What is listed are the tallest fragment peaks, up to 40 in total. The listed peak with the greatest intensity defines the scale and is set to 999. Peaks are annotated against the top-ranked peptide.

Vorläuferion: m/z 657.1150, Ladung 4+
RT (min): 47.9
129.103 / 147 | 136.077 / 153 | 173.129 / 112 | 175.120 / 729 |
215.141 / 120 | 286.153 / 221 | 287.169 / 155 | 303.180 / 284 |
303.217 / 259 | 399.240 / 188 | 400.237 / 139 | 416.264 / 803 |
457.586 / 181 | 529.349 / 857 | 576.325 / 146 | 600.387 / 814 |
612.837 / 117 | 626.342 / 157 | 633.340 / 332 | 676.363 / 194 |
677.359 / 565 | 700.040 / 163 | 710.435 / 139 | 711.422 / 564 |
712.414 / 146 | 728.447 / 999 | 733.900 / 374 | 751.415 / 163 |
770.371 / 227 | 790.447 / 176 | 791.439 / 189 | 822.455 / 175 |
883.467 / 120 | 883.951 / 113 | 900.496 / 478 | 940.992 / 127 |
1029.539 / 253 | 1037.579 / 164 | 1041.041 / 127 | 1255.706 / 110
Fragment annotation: 175.120 -> y1, 303.180 -> y2, 416.264 -> y3, 529.349 -> y4, 600.387 -> y5, 728.447 -> y6, 900.496 -> y8, 1029.539 -> y9, 1255.706 -> y11, 791.439 -> y21³⁺, 287.169 -> b4²⁺, 457.586 -> b12³⁺, 633.340 -> b17³⁺, 286.153 -> y2-NH3, 399.240 -> y3-NH3, 711.422 -> y6-NH3, 883.467 -> y8-NH3, 612.837 -> b11-NH3²⁺, 677.359 -> b12-NH3²⁺, 733.900 -> b13-NH3²⁺, 790.447 -> b14-NH3²⁺, 940.992 -> b17-NH3²⁺, 136.077 -> immonium Y
First choice: PRYRGAALAREEILEGDQAILQR
Confidence in the match: confident, 98%
Theoretical neutral mass: 2624.4147 Da | Precursor mass error: +6.2 ppm | Explained intensity: 77% | Measured neutral mass: 2624.431 Da | Residues whose order the peaks leave open: P1-R2, Y3-R4, G5-E12, G16-D17

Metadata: The sample was prepared from Homo sapiens. Peptide fragmentation: HCD.